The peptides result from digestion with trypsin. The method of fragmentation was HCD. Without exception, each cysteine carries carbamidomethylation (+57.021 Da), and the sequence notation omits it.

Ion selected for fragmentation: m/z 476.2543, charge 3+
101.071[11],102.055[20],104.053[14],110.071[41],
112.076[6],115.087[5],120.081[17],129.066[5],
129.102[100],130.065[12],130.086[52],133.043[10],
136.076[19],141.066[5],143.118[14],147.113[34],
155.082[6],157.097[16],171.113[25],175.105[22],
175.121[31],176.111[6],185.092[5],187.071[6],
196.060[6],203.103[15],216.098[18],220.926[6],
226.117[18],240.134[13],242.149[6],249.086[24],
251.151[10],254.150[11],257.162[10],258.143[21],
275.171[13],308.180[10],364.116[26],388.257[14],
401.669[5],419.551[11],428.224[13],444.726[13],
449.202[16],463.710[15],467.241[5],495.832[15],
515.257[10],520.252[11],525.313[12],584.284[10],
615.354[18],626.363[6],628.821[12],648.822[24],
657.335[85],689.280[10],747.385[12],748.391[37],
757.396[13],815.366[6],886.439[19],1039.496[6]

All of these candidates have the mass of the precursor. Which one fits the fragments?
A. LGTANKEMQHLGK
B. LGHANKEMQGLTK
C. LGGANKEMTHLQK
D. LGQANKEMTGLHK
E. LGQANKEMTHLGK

Answer: C, LGGANKEMTHLQK. Match counts for b and y ions: 4 for A, 4 for B, 12 for C, 4 for D and 4 for E.

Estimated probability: 99%
Peak identities: 147.113 y1, 275.171 y2, 388.257 y3, 525.313 y4, 626.363 y5, 757.396 y6, 886.439 y7, 628.821 y11 2+, 419.551 y11 3+, 657.335 y12 2+, 171.113 b2, 1039.496 b10, 520.252 b10 2+, 129.102 y1-H2O, 130.086 y1-NH3, 257.162 y2-H2O, 258.143 y2-NH3, 648.822 y12-NH3 2+, 143.118 a2, 101.071 imm(Q), 102.055 imm(E), 104.053 imm(M), 110.071 imm(H)